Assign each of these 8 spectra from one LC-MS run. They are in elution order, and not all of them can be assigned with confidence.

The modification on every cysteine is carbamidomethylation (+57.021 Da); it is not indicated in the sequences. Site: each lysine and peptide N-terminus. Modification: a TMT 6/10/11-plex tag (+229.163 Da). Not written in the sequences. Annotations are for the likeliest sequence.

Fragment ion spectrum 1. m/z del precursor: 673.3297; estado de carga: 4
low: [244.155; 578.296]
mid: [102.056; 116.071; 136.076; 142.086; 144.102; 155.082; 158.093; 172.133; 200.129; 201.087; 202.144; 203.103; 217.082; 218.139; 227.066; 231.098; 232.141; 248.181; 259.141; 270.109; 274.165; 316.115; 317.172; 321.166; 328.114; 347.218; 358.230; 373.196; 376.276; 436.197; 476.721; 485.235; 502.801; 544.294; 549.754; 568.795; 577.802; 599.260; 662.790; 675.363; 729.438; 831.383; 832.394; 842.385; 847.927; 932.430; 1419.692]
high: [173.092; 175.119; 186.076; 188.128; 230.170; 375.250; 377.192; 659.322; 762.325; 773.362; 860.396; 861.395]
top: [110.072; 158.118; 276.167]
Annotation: {"175.119": "y1+", "276.167": "y2+", "502.801": "y6++", "675.363": "y9++", "358.230": "b1+", "544.294": "b3+", "659.322": "b4+", "773.362": "b5+", "860.396": "b6+", "549.754": "b8++", "158.093": "y1-NH3+", "259.141": "y2-NH3+", "842.385": "b6-H2O+", "662.790": "b10-NH3++", "729.438": "internal-DLE[Methyl]K", "102.056": "imm E", "110.072": "imm H", "230.170": "intact tag"}
Best match: QGEDNSHTQDTEDLE[Methyl]KDTR
Posterior probability: 65%
Alternatives: QGEDNSHTQDTEDLEKD[Methyl]TR, probability 15%; QGEDNSHTQDTE[Methyl]DLEKDTR, probability 5%

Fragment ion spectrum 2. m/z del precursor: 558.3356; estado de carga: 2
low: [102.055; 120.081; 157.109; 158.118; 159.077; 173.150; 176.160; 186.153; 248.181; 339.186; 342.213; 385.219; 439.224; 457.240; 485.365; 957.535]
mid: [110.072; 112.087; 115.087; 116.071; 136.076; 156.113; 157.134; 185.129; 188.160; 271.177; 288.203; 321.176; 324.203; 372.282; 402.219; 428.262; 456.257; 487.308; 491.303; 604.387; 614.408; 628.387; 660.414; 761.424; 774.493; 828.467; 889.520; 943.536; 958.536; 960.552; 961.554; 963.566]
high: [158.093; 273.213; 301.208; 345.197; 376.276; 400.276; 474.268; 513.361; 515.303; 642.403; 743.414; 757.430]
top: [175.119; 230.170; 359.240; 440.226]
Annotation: {"175.119": "y1+", "288.203": "y2+", "359.240": "y3+", "474.268": "y4+", "301.208": "b1+", "400.276": "b2+", "513.361": "b3+", "642.403": "b4+", "757.430": "b5+", "828.467": "b6+", "157.109": "y1-H2O+", "158.093": "y1-NH3+", "271.177": "y2-NH3+", "342.213": "y3-NH3+", "456.257": "y4-H2O+", "457.240": "y4-NH3+", "273.213": "a1+", "372.282": "a2+", "485.365": "a3+", "614.408": "a4+", "157.134": "internal-AL-CO", "185.129": "internal-AL", "102.055": "imm E", "112.087": "imm R-NH3", "230.170": "intact tag"}
Best match: AVLEN[Deamidated]ALR
Posterior probability: 99%
Alternatives: n/a

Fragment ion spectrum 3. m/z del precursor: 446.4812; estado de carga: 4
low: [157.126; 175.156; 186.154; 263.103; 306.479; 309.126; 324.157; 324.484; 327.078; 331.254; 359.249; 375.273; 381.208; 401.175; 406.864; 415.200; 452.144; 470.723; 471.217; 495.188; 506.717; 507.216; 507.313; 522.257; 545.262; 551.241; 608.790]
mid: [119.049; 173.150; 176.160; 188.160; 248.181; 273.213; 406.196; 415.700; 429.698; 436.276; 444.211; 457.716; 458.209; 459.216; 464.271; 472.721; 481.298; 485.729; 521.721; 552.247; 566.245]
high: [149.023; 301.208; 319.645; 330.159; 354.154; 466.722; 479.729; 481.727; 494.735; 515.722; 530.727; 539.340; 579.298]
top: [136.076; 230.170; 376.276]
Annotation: -
Best match: unknown

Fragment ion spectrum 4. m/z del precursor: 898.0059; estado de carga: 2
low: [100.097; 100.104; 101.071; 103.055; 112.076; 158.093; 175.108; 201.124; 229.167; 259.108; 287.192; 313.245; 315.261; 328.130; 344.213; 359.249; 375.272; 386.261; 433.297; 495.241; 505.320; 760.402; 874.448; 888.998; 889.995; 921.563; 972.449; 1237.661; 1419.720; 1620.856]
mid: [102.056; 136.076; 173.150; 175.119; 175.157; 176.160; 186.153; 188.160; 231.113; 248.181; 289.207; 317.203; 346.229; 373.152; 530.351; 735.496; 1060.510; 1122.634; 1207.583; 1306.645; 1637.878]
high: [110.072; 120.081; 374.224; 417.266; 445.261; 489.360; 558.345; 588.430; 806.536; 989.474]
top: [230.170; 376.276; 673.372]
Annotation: {"376.276": "y1+", "489.360": "y2+", "588.430": "y3+", "735.496": "y4+", "806.536": "y5+", "921.563": "y6+", "1122.634": "y8+", "1237.661": "y9+", "317.203": "b1+", "374.224": "b2+", "445.261": "b3+", "558.345": "b4+", "673.372": "b5+", "760.402": "b6+", "874.448": "b7+", "989.474": "b8+", "1060.510": "b9+", "1207.583": "b10+", "1306.645": "b11+", "359.249": "y1-NH3+", "972.449": "b8-NH3+", "289.207": "a1+", "346.229": "a2+", "417.266": "a3+", "530.351": "a4+", "888.998": "precursor-H2O++", "120.081": "imm F", "230.170": "intact tag"}
Best match: SGALN[Deamidated]SNDAFVLK
Posterior probability: 99%
Alternatives: n/a

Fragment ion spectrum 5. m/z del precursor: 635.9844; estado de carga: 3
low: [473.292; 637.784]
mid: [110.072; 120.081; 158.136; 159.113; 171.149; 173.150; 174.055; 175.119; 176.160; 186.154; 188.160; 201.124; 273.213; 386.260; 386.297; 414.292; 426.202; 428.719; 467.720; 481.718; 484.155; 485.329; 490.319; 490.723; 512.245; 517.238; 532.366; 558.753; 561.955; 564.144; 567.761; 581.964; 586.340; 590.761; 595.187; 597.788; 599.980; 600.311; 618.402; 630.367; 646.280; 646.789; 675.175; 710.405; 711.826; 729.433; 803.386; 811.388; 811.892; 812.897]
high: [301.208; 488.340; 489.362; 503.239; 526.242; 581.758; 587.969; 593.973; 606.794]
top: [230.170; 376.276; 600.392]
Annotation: {"376.276": "y1+", "489.362": "y2+", "618.402": "y3+", "428.719": "y5++", "567.761": "y7++", "301.208": "b1+", "414.292": "b2+", "630.367": "b4+", "600.392": "y3-H2O+", "558.753": "y7-H2O++", "273.213": "a1+", "386.297": "a2+", "230.170": "intact tag"}
Best match: AITDAAMM[Oxidation]AEELK plus a calcium ion in place of two protons (+37.947 Da), site not determined
Posterior probability: 50%
Alternatives: AITDAAM[Oxidation]MAEELK plus a calcium ion in place of two protons (+37.947 Da), site not determined, probability 40%

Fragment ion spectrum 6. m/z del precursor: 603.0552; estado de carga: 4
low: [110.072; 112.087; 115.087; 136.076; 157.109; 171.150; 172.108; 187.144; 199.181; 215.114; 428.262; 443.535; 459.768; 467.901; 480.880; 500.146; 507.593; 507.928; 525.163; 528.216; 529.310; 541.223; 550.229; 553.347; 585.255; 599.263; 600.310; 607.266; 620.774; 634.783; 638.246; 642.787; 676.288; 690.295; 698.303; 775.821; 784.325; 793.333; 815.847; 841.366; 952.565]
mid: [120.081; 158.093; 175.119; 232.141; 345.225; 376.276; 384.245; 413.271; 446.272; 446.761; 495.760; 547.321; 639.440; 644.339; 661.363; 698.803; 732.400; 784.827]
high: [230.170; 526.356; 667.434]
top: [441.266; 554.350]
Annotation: {"175.119": "y1+", "232.141": "y2+", "345.225": "y3+", "446.272": "y4+", "547.321": "y5+", "661.363": "y6+", "732.400": "y7+", "384.245": "b2+", "441.266": "b3+", "554.350": "b4+", "667.434": "b5+", "952.565": "b8+", "157.109": "y1-H2O+", "158.093": "y1-NH3+", "215.114": "y2-NH3+", "428.262": "y4-H2O+", "529.310": "y5-H2O+", "644.339": "y6-NH3+", "413.271": "a3+", "526.356": "a4+", "639.440": "a5+", "112.087": "imm R-NH3", "120.081": "imm F", "230.170": "intact tag"}
Best match: PGGLLLGDEAPNFEANTTIGR and a calcium ion in place of two protons (+37.947 Da), position not fixed by the fragments
Posterior probability: 90%
Alternatives: n/a

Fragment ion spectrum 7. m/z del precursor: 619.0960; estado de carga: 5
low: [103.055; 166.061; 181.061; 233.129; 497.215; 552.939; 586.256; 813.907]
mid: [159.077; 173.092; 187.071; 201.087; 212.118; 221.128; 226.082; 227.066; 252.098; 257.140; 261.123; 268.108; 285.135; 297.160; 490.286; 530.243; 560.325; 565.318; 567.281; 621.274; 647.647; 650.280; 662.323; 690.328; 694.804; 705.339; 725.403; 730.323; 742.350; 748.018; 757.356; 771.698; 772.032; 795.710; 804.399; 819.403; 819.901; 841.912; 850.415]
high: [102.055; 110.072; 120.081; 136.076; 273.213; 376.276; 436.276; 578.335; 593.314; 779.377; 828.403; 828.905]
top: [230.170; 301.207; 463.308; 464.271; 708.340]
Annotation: {"376.276": "y1+", "463.308": "y2+", "578.335": "y3+", "725.403": "y4+", "748.018": "y16+++", "771.698": "y17+++", "301.207": "b1+", "464.271": "b2+", "593.314": "b3+", "708.340": "b4+", "779.377": "b5+", "850.415": "b6+", "560.325": "y3-H2O+", "690.328": "b4-H2O+", "273.213": "a1+", "436.276": "a2+", "565.318": "a3+", "159.077": "internal-DA-CO", "173.092": "internal-AT", "187.071": "internal-DA", "233.129": "internal-PY-CO", "257.140": "internal-FH-CO", "261.123": "internal-PY", "285.135": "internal-FH", "102.055": "imm E", "110.072": "imm H", "120.081": "imm F", "136.076": "imm Y", "230.170": "intact tag", "772.032": "y17+++ 13C"}
Best match: AYEDAAEEFHPYIPFFATFDSK with a calcium ion in place of two protons (+37.947 Da) (unlocalised)
Posterior probability: 40%
Alternatives: n/a

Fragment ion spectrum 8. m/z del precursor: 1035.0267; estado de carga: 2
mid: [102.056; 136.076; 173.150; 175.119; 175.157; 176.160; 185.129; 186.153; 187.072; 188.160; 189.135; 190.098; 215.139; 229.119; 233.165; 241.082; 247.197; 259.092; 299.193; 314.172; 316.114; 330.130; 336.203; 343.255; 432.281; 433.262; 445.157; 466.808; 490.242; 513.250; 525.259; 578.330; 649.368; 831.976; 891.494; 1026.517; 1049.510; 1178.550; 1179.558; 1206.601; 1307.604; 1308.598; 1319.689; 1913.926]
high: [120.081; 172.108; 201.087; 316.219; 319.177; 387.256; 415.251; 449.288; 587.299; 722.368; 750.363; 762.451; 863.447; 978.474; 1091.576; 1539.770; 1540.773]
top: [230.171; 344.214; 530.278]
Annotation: {"189.135": "y1+", "336.203": "y2+", "449.288": "y3+", "578.330": "y4+", "649.368": "y5+", "762.451": "y6+", "891.494": "y7+", "1091.576": "y9+", "1206.601": "y10+", "1319.689": "y11+", "1539.770": "y13+", "344.214": "b1+", "415.251": "b2+", "530.278": "b3+", "587.299": "b4+", "750.363": "b5+", "863.447": "b6+", "978.474": "b7+", "1049.510": "b8+", "1178.550": "b9+", "1307.604": "b10+", "172.108": "y1-NH3+", "319.177": "y2-NH3+", "513.250": "b3-NH3+", "316.219": "a1+", "387.256": "a2+", "722.368": "a5+", "1026.517": "precursor-NH3++", "185.129": "internal-LA", "187.072": "internal-AD", "201.087": "internal-AE", "229.119": "internal-ID", "241.082": "internal-EE-H2O", "259.092": "internal-EE", "314.172": "internal-ELA", "316.114": "internal-DAE", "330.130": "internal-AEE", "445.157": "internal-DAEE", "102.056": "imm E", "120.081": "imm F", "136.076": "imm Y", "230.171": "intact tag", "1179.558": "b9+ 13C", "1308.598": "b10+ 13C", "1540.773": "y13+ 13C"}
Best match: NADGYIDAEELAEIFR[Methyl]
Posterior probability: 90%
Alternatives: n/a

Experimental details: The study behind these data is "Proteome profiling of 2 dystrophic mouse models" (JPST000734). This sample is of Mus musculus origin. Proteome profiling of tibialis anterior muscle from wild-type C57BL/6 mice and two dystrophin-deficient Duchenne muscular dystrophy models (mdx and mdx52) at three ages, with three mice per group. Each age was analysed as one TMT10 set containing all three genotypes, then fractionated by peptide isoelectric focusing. Recorded for this sample: strain: C57BL/6 background; material: tibialis anterior muscle; health: mixed: healthy and Duchenne muscular dystrophy models; multiplexed genotypes: wild type, mdx, mdx52 (3 mice each); fraction: IEF fraction 27. Cleavage enzyme: trypsin. The measurements used Q Exactive as the mass spectrometer and HCD for fragmentation.